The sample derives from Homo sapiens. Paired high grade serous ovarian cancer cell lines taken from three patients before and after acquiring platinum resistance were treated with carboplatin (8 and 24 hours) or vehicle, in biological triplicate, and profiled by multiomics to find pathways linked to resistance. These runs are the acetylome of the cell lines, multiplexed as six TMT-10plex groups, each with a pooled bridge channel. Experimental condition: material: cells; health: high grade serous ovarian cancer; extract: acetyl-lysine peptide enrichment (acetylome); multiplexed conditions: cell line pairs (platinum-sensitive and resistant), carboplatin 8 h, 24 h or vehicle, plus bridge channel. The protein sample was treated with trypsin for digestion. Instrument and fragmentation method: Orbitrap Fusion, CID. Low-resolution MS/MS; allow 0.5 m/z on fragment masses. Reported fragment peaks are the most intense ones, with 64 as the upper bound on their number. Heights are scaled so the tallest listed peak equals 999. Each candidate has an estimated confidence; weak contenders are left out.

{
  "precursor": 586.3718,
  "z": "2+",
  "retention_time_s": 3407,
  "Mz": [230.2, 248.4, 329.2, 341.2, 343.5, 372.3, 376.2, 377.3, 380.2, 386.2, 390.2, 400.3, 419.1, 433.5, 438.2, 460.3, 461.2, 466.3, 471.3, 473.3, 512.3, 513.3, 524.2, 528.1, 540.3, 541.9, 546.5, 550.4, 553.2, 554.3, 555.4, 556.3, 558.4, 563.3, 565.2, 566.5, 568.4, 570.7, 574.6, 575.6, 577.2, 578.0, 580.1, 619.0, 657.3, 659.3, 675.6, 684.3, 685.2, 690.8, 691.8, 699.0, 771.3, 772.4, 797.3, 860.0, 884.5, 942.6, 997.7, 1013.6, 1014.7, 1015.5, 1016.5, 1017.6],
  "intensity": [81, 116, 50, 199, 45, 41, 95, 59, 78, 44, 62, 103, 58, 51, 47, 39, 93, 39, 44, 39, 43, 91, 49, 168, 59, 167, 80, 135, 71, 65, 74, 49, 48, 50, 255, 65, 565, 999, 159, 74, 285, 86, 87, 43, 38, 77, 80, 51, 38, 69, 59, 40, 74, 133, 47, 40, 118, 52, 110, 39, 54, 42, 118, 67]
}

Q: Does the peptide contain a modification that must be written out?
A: Yes, the peptide bears a TMT 6/10/11-plex tag on the N-terminus and acetylation on K1.

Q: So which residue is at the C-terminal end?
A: Arginine [R].

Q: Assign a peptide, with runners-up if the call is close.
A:
1) (+229.16)-K(+42.01)LGNSLLR | high

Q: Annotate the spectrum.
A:
  659.3 y(6)
  772.4 y(7) +L
  400.3 b(1) +(+229.16)-K(+42.01)
  513.3 b(2) +L
  884.5 b(6)
  997.7 b(7) +L
  471.3 y(4)-NH3
  372.3 a(1)
  577.2 precursor-H2O++

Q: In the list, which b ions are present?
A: b1, b2, b6 and b7.

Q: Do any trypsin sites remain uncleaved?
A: Missed cleavages: none.

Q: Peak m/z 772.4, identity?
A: m/z: 772.4 | Ion: y(7) | Description: the last 7 residues (LGNSLLR), charge 1+